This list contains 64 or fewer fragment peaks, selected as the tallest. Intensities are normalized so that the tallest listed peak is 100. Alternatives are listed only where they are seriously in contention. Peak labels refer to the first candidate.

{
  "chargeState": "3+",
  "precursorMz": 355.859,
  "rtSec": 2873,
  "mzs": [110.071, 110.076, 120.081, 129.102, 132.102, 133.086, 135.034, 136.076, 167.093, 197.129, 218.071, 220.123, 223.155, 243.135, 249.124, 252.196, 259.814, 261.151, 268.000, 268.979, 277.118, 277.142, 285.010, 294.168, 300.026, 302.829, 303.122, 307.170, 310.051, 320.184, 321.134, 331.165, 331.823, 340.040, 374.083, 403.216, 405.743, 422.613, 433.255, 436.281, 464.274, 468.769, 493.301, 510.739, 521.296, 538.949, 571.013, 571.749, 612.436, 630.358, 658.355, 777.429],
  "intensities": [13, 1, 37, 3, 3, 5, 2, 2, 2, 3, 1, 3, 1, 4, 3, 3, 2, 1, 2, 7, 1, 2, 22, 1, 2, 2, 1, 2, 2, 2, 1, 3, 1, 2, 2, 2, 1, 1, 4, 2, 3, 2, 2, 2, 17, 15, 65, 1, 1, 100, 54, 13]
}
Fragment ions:
- 132.102: y1
- 294.168: b2
- 464.274: b4
- 521.296: b5
- 261.151: b5 2+
- 658.355: b6
- 403.216: b7 2+
- 243.135: y2-H2O
- 277.142: b2-NH3
- 436.281: a4
- 493.301: a5
- 630.358: a6
- 110.071: H immonium
- 120.081: F immonium
Best hit: HRAVGHFEL
Estimated probability: 0.99
Modified residues: none
Molecular formula: C48H72N16O12
Calculated monoisotopic mass: 1064.5516 Da
Cleavages seen: 6 of 8
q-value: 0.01
From protein: Ankyrin repeat and SOCS box protein 8 (ASB8, Q9H765)
Organism: Homo sapiens
Measured neutral mass: 1064.555 Da
Stretches of unproven order: H1-R2, A3-V4

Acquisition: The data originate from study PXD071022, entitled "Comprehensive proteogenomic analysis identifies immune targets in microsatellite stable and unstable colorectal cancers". In terms of species, the sample is from Homo sapiens. Experimental condition: material: primary tumor tissue (colon); clinical group: colorectal adenocarcinoma; extract: HLA class I peptides (W6/32 immunoprecipitation). No protease was used to prepare these peptides. The instrument was Orbitrap Ascend.